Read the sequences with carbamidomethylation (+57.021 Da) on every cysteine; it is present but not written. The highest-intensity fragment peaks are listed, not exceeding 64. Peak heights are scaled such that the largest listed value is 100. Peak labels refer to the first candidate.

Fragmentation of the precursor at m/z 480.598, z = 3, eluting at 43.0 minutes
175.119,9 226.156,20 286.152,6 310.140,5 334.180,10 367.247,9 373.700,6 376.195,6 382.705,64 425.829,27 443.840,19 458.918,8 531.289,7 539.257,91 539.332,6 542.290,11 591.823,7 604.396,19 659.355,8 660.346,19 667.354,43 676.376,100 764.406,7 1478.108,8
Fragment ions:
ion	m/z
y1	175.119
PK internal	226.156
PPD internal	310.140
y5 2+	334.180
b3	367.247
y6-H2O 2+	373.700
y3	376.195
y6 2+	382.705
y4	539.257
b6-NH3	659.355
y5	667.354
b6	676.376
y6	764.406
Best match: RPIPPDPKYNSR
Assignment confidence: 0.99
Mods: none
Elemental formula: C64H102N20O18
Calculated monoisotopic mass: 1438.7681 Da
Share of listed intensity explained: 73%
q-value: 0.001
Residues the ladder does not order: R1-I3, P4-D6, N10-S11

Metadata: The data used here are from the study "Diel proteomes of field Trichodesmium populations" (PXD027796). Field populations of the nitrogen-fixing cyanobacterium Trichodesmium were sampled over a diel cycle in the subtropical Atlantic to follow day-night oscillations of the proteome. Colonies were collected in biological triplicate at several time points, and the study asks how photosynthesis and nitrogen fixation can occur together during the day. Recorded for this sample: organism: Trichodesmium; material: colonies of mixed morphology; setting: open ocean surface, subtropical Atlantic; extract: SDS protein extract, tryptic digest. The digesting enzyme was trypsin. The spectra were recorded on Q Exactive HF.